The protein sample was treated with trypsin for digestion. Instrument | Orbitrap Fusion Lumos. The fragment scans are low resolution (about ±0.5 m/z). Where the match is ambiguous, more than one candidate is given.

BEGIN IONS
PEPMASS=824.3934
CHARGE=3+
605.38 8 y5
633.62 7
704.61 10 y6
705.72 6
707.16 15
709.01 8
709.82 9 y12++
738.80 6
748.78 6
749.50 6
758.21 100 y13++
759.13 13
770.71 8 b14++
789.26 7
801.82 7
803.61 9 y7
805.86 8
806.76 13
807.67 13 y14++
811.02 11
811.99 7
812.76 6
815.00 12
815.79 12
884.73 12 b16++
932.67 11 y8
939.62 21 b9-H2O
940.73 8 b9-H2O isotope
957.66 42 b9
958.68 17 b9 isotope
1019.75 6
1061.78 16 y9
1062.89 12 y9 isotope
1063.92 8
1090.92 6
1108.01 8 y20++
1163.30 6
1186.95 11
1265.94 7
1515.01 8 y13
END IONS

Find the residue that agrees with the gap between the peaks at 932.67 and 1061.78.
The separation is 129.11, consistent with glutamate (E) at residue mass 129.04.

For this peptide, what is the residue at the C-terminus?
That is lysine (K).

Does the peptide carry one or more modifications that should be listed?
No.

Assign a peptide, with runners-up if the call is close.
EKPTSDEAVPENLEEVVEEAEK
Probability correct: 99%
Other possibilities: none close

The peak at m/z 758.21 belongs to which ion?
That's y13++ at m/z 758.21, in other words the last 13 residues (PENLEEVVEEAEK), charge 2+.

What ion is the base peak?
Ion y13++ is the peak at m/z 758.21: the last 13 residues (PENLEEVVEEAEK), charge 2+.